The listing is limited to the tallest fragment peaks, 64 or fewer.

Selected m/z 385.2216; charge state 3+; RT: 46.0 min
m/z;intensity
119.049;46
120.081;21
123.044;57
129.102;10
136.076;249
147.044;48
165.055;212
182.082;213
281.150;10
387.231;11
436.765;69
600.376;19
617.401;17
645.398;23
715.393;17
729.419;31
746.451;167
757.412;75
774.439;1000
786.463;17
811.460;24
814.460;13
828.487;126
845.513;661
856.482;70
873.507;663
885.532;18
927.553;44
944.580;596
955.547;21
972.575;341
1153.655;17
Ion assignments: [(120.08, "imm. F"), (136.08, "imm. Y"), (182.08, "y1"), (281.15, "y2"), (617.40, "a5"), (645.40, "b5"), (757.41, "b6-NH3"), (774.44, "b6"), (845.51, "a7"), (856.48, "b7-NH3"), (873.51, "b7"), (944.58, "a8"), (955.55, "b8-NH3"), (972.58, "b8"), (1153.66, "prec")]
Assignment: RKRGFEVVY
Conf.: confident
Runners-up: none
Mods: none
Elemental formula: C53H84N16O13
Theoretical neutral mass: 1152.6404 Da
Precursor error: +2.2 ppm
Protein match: Heat shock protein HSP 90-beta (HSP90AB1, P08238)
Protein's organism: Homo sapiens
Precursor neutral mass: 1152.643 Da
Order not shown by the fragments: R1-F5

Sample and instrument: Source organism: Homo sapiens. The sample: material: primary tumor tissue (colon); clinical group: colorectal adenocarcinoma; extract: HLA class I peptides (W6/32 immunoprecipitation). The peptides under study were measured in the absence of a protease digestion step. MS/MS acquired on Orbitrap Ascend.